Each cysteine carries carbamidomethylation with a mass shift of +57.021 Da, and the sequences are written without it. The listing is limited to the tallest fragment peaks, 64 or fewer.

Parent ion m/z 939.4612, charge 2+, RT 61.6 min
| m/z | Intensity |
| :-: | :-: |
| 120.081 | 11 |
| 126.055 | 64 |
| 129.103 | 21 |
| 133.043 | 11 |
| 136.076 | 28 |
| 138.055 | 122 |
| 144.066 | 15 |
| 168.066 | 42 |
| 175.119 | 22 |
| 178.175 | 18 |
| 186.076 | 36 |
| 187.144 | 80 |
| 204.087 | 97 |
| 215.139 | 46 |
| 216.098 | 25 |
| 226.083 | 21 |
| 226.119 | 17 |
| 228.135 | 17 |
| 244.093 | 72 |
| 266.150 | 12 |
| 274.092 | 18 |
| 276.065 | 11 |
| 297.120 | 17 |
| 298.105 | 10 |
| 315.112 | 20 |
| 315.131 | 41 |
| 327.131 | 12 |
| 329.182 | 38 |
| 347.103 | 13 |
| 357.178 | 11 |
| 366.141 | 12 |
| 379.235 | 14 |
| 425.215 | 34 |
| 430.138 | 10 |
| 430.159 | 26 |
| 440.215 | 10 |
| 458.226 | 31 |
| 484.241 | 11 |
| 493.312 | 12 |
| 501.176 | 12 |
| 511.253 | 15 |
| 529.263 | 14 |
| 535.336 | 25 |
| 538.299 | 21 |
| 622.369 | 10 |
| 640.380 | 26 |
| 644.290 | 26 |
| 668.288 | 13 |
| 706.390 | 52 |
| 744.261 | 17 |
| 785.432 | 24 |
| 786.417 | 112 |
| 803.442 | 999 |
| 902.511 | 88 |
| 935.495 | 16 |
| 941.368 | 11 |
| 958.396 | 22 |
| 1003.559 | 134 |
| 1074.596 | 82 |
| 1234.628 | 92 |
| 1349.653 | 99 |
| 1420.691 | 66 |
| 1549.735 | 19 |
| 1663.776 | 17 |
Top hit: TLNEADCATVPPAIRSY, confident, 99%
Calculated monoisotopic mass: 1876.8989 Da
Mass error: +4.8 ppm
Intensity explained: 79%
Cleavages seen: 12 of 16
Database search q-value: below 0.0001
Precursor neutral mass: 1876.908 Da
Peaks accounted for: 803.442 y7, 1003.559 y9, 786.417 y7-NH3, 1349.653 y12, 1234.628 y11, 902.511 y8, 1074.596 y10, 187.144 a2, 244.093 internal-NE, 1420.691 y13, 706.390 y6, 215.139 b2, 315.131 internal-NEA, 329.182 b3, 425.215 y3, 458.226 b4, 136.076 Imm-Y, 430.159 internal-NEAD, 644.290 b6, 535.336 internal-PPAIR, 216.098 internal-NE-CO, 785.432 y7-H2O, 958.396 b9-H2O, 226.083 internal-NE-H2O, 538.299 y4, 1549.735 y14, 1663.776 y15, 297.120 internal-NEA-H2O, 228.135 internal-LN, 511.253 b5-H2O, 529.263 b5, 379.235 internal-PPAI, 347.103 internal-ADC, 266.150 internal-PPA, 276.065 internal-DC, 133.043 Imm-C(cam), 357.178 internal-LNE, 440.215 b4-H2O, 622.369 internal-PPAIRS

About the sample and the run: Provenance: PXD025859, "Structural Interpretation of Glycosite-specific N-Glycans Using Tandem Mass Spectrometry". Sample details: organism: Mus musculus; material: brain; treatment: untreated; extract: MAX glycopeptide enrichment. Protein cleavage by trypsin. Mass spectrometer Orbitrap Fusion Lumos, fragmentation HCD.